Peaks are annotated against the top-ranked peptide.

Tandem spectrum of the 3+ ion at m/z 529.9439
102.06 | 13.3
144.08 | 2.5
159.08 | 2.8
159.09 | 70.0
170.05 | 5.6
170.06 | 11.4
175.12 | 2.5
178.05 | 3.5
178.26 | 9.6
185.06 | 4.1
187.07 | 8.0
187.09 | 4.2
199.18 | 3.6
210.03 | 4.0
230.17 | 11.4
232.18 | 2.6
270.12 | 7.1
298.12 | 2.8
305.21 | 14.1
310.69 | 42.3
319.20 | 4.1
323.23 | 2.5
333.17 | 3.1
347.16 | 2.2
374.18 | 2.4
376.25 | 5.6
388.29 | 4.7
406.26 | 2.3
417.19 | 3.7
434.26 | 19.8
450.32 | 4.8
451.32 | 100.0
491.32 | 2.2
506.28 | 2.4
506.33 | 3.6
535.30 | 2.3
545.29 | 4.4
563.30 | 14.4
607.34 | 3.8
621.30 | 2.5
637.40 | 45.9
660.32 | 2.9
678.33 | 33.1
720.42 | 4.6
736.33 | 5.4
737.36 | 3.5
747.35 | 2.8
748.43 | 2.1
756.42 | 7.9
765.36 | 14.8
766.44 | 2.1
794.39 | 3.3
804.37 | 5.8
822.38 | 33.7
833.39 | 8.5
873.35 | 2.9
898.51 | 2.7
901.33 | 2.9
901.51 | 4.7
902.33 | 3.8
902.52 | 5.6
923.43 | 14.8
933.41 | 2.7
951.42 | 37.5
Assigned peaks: y1 (451.32), y2 (637.40), y2++ (319.20), y3 (766.44), b1 (434.26), b2 (563.30), b3 (678.33), b4 (765.36), b5 (822.38), b6 (951.42), y2-NH3++ (310.69), y3-H2O (748.43), b2-H2O (545.29), b3-H2O (660.32), b4-H2O (747.35), b5-H2O (804.37), b6-H2O (933.41), a1 (406.26), a2 (535.30), a4 (737.36), a5 (794.39), a6 (923.43), int. GE-CO (159.08), int. GE (187.07), E immonium (102.06), W immonium (159.09), intact tag (305.21)
Suggested sequence: (tmtpro)-EEDSGEWK(tmtpro)
Estimated confidence: almost certain
Runners-up: n/a
Mods: a TMTpro tag on the N-terminus and a TMTpro tag on K8
Calculated monoisotopic mass: 1586.8073 Da
Precursor mass error: +1.6 ppm
Bond coverage: 7 of 7
From protein: Myomesin 2 (Myom2, Q14BI5)
Protein positions: 853-860
Species: Mus musculus
Stretches of unproven order: none

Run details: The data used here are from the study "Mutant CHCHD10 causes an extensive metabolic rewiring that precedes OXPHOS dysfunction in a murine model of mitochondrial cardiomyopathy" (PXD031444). Source species: Mus musculus. Conditions of this sample: material: heart. Proteins were cut into peptides with trypsin. Instrument: Orbitrap Fusion Lumos, HCD.